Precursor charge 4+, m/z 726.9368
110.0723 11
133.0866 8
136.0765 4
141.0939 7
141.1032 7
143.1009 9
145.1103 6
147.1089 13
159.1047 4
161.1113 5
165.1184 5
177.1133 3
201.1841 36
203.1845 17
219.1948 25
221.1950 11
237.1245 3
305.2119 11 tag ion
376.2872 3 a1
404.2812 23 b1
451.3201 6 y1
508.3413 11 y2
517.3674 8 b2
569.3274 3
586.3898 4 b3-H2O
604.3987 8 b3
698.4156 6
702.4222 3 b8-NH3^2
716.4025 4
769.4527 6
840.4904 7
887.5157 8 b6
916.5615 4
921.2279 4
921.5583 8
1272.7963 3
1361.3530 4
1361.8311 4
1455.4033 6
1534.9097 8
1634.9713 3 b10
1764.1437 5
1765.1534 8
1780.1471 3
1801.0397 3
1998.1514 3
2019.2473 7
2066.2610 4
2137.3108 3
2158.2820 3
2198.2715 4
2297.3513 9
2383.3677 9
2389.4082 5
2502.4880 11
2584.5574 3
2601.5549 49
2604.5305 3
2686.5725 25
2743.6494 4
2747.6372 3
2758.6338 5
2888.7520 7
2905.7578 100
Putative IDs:
  [iTRAQ8plex]-VLSPADK[iTRAQ8plex]TN[Deamidated]VK[iTRAQ8plex]AAWGK[iTRAQ8plex] selected as M+2	70%
  [iTRAQ8plex]-VLSPADK[iTRAQ8plex]TNVK[iTRAQ8plex]AAWGK[iTRAQ8plex] selected as M+3	20%
The extra dalton could be deamidation or an isotope peak.
Protein: Hemoglobin subunit alpha (HBA1, P69905)
Location: 2-17
Measured neutral mass: 2903.718 Da (M+2 peak)

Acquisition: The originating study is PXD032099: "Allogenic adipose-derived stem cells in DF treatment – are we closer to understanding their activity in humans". Biological source: Homo sapiens. Sample conditions: material: wound scraping; clinical group: neuropathic diabetic foot ulcer. Cleaved with trypsin. The peptides were measured on Q Exactive. The peak lists were processed by MaxQuant, which moves fragments of known charge to their 1+ m/z.